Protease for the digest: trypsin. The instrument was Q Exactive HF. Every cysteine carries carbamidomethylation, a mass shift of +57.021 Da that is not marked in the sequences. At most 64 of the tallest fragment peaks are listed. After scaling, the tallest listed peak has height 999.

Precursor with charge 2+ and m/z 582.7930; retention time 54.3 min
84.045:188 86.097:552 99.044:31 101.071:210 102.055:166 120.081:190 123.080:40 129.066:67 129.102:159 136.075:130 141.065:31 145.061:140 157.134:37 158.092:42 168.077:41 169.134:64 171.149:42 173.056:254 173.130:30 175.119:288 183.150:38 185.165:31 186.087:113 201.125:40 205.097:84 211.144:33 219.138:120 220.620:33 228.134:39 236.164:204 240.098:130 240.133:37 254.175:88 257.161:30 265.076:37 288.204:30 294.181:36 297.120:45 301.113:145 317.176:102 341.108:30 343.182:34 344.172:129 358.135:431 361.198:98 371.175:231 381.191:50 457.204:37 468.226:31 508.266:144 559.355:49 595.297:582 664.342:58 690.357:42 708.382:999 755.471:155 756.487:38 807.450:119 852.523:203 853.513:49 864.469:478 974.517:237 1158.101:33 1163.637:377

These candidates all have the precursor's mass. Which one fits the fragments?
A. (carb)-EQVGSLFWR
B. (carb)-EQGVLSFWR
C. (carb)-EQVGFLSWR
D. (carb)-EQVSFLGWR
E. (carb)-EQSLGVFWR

(B)
Ion types: b and y; matched: 8 for A, 11 for B, 7 for C, 5 for D and 6 for E.

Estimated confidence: 90%
Peak identities: E-H2O immonium at 84.05, L/I immonium at 86.10, Q immonium at 101.07, E immonium at 102.06, F immonium at 120.08, a1 at 145.06, y1-NH3 at 158.09, b1 at 173.06, int(LS-CO) at 173.13, y1 at 175.12, int(QG) at 186.09, int(LS) at 201.13, b2 at 301.11, b3-NH3 at 341.11, y2-NH3 at 344.17, b3 at 358.14, y2 at 361.20, b4 at 457.20, y3 at 508.27, y4 at 595.30, y5 at 708.38, y6 at 807.45, y7 at 864.47, y8-H2O at 974.52